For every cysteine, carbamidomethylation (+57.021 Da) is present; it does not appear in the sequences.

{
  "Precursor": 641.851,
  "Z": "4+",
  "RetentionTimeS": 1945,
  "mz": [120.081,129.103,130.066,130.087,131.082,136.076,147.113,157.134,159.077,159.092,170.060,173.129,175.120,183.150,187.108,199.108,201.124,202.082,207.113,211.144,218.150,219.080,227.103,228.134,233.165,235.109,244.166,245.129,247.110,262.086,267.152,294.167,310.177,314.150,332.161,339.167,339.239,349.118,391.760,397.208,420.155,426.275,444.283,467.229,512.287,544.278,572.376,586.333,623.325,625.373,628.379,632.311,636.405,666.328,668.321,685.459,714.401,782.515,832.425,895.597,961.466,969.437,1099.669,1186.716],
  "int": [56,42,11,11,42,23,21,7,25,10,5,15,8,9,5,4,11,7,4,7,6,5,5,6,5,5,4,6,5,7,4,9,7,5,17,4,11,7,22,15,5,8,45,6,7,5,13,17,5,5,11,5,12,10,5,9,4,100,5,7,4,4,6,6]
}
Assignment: SASNM(ox)AIVDVKM(ox)VSGFIPLKPTVK (very likely)
Theoretical neutral mass: 2563.3754 Da
Share of listed intensity explained: 69%
Backbone bonds with an ion: 9 of 23
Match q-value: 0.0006
Protein match: Alpha-2-macroglobulin (A2M, P01023)
Measured neutral mass: 2563.375 Da
Order taken from the database: S1-A2, S3-I7, V8-V13, S14-F16, P21-V23
Fragment ions:
* 120.081 = Imm-F
* 129.103 = y1-H2O
* 130.087 = y1-NH3
* 131.082 = a2
* 147.113 = y1
* 159.077 = b2
* 173.129 = int(TV-CO)
* 183.150 = int(IP-CO)
* 187.108 = int(VS)
* 199.108 = int(PT)
* 201.124 = int(TV)
* 202.082 = int(SN)
* 211.144 = int(IP)
* 219.080 = int(M(ox)A)
* 247.110 = int(M(ox)V)
* 262.086 = int(NM(ox))
* 332.161 = int(M(ox)AI)
* 339.239 = int(PLK)
* 349.118 = int(SNM(ox))
* 391.760 = y7^2+
* 420.155 = int(ASNM(ox))
* 426.275 = y4-H2O
* 444.283 = y4
* 572.376 = y5
* 625.373 = y17^3+
* 636.405 = int(PLKPTV)
* 685.459 = y6
* 782.515 = y7
* 895.597 = y8
* 1186.716 = y11

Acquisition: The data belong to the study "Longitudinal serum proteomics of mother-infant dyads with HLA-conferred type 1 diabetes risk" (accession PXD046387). Species: Homo sapiens. Sample conditions: material: serum; clinical group: HLA-conferred type 1 diabetes risk. Protease for the digest: trypsin. The peptide ions were fragmented by HCD; the mass spectrometer was Q Exactive HF.